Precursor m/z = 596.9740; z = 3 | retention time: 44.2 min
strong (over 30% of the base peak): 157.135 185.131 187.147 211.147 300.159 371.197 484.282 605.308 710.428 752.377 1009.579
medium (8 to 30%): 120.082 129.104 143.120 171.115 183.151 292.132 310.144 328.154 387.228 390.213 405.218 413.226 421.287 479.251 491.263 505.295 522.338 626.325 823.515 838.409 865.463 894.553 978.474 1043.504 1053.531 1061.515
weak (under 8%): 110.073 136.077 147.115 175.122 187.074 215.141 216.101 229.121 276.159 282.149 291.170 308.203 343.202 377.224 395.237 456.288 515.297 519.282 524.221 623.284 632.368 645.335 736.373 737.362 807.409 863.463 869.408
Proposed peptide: LGEEAHVALDQFSTSGK
Estimated confidence: 99%
Not ruled out: n/a
PTMs: none
Calculated monoisotopic mass: 1787.8690 Da
Mass error: +17.4 ppm
Intensity explained: 18%
Bonds covered: 11 of 16
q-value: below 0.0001
Protein: Bifunctional lysylphosphatidylglycerol flippase/synthetase MprF (mprF, A0AB35FXS8)
Protein positions: 616-632
Order taken from the database: E4-A5, H6-V7, D10-Q11, S13-T14, S15-G16
Peak annotations:
H immonium	110.073
F immonium	120.082
y1-H2O	129.104
a2	143.120
y1	147.115
b2	171.115
b3-H2O	282.149
y3	291.170
b3	300.159
y5	479.251
y6	626.325
y12(2+)	645.335
b7	736.373
y7-NH3	737.362
b8	807.409
y16(2+)	838.409
y8	869.408
y10	1053.531

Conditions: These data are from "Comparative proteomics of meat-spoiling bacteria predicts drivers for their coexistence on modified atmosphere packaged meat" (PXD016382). The sample: material: bacterial cells; medium: meat simulation medium; time: exponential growth phase. Digest: trypsin. The peptide ions were fragmented by HCD; the mass spectrometer was Q Exactive HF-X.